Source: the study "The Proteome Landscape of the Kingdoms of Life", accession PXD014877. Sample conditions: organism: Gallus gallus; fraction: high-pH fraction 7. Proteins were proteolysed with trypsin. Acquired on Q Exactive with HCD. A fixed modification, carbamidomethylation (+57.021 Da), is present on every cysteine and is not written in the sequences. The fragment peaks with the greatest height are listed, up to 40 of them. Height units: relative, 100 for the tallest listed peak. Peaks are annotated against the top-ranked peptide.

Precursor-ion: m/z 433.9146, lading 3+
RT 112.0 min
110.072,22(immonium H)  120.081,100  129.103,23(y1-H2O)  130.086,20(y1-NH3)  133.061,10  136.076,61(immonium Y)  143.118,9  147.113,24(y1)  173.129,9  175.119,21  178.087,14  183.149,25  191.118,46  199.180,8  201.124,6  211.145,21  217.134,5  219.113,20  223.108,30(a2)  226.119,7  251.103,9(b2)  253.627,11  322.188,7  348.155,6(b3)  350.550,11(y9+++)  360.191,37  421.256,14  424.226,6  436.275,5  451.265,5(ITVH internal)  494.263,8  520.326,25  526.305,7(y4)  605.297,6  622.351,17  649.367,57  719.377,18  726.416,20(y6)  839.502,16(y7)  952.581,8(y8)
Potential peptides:
#1 YSPLITVHLEK [near certain]
Modifications: none; Elemental formula: C61H98N14O17; Theoretical neutral mass: 1298.7234 Da; Intensity explained: 34%; Bonds covered: 6 of 10; Protein: Leucine rich pentatricopeptide repeat containing (LRPPRC, A0A8V0ZKH6); Position in protein: 857-867; Peptide ends: one end was not made by the enzyme; Order not shown by the fragments: Y1-S2, T6-V7, H8-E10